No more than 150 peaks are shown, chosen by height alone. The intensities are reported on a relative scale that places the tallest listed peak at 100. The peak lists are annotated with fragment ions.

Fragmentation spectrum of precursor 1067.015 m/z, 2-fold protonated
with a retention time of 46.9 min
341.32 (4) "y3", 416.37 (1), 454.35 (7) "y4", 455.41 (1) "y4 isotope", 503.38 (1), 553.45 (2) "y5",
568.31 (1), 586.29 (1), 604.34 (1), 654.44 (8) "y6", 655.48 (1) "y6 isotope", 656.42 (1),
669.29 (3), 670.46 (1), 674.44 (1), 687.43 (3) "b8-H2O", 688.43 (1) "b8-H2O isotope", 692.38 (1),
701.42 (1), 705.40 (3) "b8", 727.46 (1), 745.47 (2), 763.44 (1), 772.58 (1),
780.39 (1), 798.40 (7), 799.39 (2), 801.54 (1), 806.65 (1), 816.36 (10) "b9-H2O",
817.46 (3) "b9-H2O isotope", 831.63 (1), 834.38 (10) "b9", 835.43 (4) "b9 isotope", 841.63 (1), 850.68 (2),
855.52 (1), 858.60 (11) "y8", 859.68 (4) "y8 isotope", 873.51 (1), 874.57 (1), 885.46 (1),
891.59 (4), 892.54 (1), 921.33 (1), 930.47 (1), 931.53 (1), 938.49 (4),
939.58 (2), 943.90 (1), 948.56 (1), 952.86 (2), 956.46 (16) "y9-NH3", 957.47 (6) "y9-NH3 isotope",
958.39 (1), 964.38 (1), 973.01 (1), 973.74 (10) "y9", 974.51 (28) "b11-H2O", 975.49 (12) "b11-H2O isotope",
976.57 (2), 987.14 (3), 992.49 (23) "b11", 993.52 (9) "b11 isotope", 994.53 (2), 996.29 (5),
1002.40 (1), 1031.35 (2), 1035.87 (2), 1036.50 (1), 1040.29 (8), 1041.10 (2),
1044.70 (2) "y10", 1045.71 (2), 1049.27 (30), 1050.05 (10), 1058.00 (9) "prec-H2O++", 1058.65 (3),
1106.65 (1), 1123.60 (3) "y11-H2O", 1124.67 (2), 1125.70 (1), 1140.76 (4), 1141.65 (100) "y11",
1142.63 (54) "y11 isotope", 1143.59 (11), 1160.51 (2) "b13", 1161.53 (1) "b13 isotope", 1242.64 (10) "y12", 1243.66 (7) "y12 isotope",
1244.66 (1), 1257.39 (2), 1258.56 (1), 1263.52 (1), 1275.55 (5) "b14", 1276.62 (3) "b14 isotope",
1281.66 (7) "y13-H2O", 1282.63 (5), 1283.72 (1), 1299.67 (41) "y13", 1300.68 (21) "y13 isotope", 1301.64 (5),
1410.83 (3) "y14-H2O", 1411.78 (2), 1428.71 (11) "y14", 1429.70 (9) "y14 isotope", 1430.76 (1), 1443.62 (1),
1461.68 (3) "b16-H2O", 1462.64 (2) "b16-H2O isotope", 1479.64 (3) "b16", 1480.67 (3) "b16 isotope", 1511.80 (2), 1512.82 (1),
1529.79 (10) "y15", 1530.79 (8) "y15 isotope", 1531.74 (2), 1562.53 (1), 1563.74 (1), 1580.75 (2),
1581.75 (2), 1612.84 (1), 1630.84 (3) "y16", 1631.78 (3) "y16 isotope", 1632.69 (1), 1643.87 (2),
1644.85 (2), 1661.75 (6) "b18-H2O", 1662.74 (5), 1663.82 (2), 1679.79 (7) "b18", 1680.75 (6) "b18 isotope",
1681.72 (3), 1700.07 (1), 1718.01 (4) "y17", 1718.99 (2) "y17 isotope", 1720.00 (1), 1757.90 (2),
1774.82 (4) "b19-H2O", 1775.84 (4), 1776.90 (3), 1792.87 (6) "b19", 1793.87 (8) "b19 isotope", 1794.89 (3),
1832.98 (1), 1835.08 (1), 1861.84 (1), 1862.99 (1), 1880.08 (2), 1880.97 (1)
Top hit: AASADSTTEGTPADGFTVLSTK(+6.02), secure, 99%
Elemental formula: C83[13C]6H143N23O37
Intensity explained: 71%
Bond coverage: 14 of 21
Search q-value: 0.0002
Protein match: Core histone macro-H2A.1 (MACROH2A1, O75367)
Taxon: Homo sapiens
Observed mass: 2132.015 Da

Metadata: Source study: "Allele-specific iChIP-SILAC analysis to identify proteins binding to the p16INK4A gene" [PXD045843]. The sample comes from Homo sapiens. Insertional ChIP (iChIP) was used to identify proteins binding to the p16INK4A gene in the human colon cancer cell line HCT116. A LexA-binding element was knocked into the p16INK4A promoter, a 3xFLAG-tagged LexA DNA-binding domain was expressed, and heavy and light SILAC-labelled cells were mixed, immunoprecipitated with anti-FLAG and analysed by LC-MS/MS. Experimental condition: strain: HCT116; material: cells; treatment: anti-FLAG immunoprecipitation (iChIP of p16INK4A locus). Proteolysis: trypsin. Fragment spectra were generated by CID and measured on LTQ Orbitrap Velos. Fragment m/z values are accurate only to about 0.5.